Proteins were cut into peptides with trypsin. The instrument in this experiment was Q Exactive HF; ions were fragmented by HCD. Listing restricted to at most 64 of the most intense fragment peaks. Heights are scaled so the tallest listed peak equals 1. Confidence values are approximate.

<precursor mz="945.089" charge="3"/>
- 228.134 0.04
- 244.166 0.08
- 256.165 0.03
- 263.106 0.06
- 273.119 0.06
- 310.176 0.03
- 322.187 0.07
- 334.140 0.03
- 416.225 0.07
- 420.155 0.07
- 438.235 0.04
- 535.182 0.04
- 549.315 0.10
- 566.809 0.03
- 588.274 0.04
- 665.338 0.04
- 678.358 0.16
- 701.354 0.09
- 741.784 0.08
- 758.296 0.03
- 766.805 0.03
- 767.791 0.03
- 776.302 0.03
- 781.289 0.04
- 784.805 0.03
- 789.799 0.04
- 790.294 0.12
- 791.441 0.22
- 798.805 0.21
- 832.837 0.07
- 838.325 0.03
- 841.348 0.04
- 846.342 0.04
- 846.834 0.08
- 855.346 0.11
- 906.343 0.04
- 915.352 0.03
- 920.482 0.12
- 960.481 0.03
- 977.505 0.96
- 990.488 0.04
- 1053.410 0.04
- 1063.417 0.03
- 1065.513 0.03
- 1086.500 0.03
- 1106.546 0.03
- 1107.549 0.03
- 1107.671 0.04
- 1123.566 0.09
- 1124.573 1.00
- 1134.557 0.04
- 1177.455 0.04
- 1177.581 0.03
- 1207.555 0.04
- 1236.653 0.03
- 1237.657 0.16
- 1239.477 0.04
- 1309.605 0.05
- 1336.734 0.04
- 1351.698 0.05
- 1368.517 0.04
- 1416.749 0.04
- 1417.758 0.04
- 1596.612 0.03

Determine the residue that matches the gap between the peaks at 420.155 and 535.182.
The residue mass of asparagine (N) with deamidation is 115.027, which matches the gap of 115.027.

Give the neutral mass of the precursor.
From (m/z − 1.00728) × 3 we get 2832.245 Da.

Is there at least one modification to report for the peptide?
Yes: oxidation on M4 and deamidation on N5.

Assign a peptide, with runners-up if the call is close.
TGNM(+15.99)N(+0.98)FSHFGEENNLFGELENLFR
Posterior probability: 0.98

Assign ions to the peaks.
322.187 is y2, 549.315 is y4, 678.358 is y5, 791.441 is y6, 920.482 is y7, 977.505 is y8, 1124.573 is y9, 1237.657 is y10, 1351.698 is y11, 1207.555 is y20++, 273.119 is b3, 420.155 is b4, 535.182 is b5, 906.343 is b8, 1053.410 is b9, 1239.477 is b11, 1368.517 is b12, 741.784 is b13++, 1596.612 is b14, 798.805 is b14++, 855.346 is b15++, 960.481 is y8-NH3, 1107.549 is y9-NH3, 789.799 is b14-H2O++, 790.294 is b14-NH3++, 846.342 is b15-H2O++, 846.834 is b15-NH3++, 228.134 is internal NL, 334.140 is internal FGE